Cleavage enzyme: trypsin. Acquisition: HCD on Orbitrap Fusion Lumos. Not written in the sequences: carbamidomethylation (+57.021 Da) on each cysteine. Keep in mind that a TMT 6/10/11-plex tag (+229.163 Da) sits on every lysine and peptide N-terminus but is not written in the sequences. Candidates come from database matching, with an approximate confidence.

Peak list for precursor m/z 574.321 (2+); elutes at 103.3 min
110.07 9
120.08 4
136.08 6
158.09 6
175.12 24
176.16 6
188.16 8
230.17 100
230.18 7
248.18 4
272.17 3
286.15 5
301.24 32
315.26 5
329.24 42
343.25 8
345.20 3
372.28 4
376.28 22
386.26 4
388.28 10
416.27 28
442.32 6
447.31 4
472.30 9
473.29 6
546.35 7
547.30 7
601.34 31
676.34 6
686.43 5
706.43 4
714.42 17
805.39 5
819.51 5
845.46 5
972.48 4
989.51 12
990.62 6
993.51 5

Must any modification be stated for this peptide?
No, there is none to report.

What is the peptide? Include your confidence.
LEEIMQR
Estimated probability: 99%

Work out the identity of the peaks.
y1-NH3: 158.09
y1: 175.12
cleaved tag: 230.17
y2-NH3: 286.15
a1: 315.26
b1: 343.25
b2: 472.30
y4: 547.30
b3: 601.34
y5: 676.34
a4: 686.43
b4: 714.42
y6: 805.39
b5: 845.46